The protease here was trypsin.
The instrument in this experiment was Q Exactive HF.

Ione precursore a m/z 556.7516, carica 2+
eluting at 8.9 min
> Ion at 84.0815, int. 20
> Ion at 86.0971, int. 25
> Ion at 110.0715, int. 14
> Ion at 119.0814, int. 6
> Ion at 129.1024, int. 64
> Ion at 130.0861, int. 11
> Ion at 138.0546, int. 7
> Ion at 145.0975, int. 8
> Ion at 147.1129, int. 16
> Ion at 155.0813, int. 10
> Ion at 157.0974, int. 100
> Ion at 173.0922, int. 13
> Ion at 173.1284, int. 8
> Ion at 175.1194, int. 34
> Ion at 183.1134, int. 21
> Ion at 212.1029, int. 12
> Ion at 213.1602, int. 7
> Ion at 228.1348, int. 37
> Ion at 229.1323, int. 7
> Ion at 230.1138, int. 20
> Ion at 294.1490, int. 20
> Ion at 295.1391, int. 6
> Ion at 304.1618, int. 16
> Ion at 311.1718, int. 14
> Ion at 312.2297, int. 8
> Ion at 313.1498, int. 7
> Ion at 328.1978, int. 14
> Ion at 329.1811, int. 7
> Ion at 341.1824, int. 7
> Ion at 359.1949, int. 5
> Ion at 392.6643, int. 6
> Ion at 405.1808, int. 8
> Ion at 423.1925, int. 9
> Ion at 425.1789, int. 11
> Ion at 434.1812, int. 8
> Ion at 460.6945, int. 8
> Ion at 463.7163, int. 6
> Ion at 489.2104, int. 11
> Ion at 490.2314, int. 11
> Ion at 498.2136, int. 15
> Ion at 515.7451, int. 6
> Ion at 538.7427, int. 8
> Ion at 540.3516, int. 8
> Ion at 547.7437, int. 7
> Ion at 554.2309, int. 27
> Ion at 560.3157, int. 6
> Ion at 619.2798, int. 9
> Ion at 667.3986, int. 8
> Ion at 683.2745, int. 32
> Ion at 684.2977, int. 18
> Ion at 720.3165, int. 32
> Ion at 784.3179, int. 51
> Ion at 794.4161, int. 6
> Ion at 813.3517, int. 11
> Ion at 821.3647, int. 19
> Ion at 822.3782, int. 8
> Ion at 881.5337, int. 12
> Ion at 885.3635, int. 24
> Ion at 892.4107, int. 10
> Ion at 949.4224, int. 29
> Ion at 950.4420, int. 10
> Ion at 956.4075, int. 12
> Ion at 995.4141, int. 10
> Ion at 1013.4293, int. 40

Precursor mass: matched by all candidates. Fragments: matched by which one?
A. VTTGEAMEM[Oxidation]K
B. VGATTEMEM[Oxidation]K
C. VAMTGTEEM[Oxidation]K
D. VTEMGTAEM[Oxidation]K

B = VGATTEMEM[Oxidation]K. A count of matched b and y ions gives 6 for A, 13 for B, 4 for C and 5 for D.

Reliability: almost certain, 99%
Peaks accounted for: 147.11: y1, 294.15: y2, 423.19: y3, 554.23: y4, 683.27: y5, 784.32: y6, 392.66: y6 2+, 885.36: y7, 956.41: y8, 1013.43: y9, 157.10: b2, 228.13: b3, 329.18: b4, 130.09: y1-NH3, 359.19: y3-CH4SO, 405.18: y3-H2O, 490.23: y4-CH4SO, 619.28: y5-CH4SO, 434.18: y7-H2O 2+, 892.41: y8-CH4SO, 995.41: y9-H2O, 498.21: y9-H2O 2+, 311.17: b4-H2O, 129.10: a2, 547.74: precursor-H2O 2+, 145.10: int(AT-CO), 155.08: int(AT-H2O), 173.09: int(AT), 212.10: int(GAT-H2O), 230.11: int(GAT), 84.08: imm K-NH3